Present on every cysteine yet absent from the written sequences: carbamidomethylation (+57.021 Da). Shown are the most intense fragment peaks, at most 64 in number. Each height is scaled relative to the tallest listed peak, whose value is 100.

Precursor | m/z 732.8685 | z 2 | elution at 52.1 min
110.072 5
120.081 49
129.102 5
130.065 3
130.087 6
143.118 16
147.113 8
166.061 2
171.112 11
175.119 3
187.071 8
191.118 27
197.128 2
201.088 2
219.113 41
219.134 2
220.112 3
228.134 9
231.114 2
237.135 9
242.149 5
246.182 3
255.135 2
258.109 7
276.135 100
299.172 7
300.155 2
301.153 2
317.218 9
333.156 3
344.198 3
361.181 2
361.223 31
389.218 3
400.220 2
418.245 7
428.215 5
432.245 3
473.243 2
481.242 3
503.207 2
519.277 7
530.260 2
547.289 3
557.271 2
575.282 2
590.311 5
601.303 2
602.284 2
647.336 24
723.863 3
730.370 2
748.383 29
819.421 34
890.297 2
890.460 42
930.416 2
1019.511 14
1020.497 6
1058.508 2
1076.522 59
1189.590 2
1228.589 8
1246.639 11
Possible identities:
  FAGLGEAATGASDAVK [0.99]
PTMs: none; Elemental formula: C63H101N17O23; Monoisotopic mass: 1463.7256 Da; Mass error: -2.2 ppm; Explained intensity: 85%; Cleavages seen: 13 of 15; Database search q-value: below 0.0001
Peak assignments: 120.081 -> imm. F, 129.102 -> y(1)-18, 130.087 -> y(1)-17, 143.118 -> internal GL-28, 147.113 -> y(1), 171.112 -> internal GL, 187.071 -> internal GE, 191.118 -> a(2), 201.088 -> internal EA, 219.113 -> b(2), 228.134 -> internal GLG, 242.149 -> internal AGL, 246.182 -> y(2), 258.109 -> internal GEA, 276.135 -> b(3), 299.172 -> internal AGLG, 300.155 -> internal LGE, 301.153 -> internal AATG, 317.218 -> y(3), 361.223 -> a(4), 389.218 -> b(4), 432.245 -> y(4), 519.277 -> y(5), 547.289 -> a(6), 557.271 -> b(6)-18, 575.282 -> b(6), 590.311 -> y(6), 647.336 -> y(7), 723.863 -> precursor-18^2, 730.370 -> y(8)-18, 748.383 -> y(8), 819.421 -> y(9), 890.460 -> y(10), 1058.508 -> y(12)-18, 1076.522 -> y(12), 1246.639 -> y(14)

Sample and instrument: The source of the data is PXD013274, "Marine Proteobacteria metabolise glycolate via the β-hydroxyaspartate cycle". The sample was prepared from Paracoccus denitrificans PD1222. Recorded for this sample: strain: PD1222; material: cells; time: mid-exponential phase; extract: SDS lysate, tryptic peptides (SP3). Proteins were subjected to digestion with trypsin. Instrument: Q Exactive.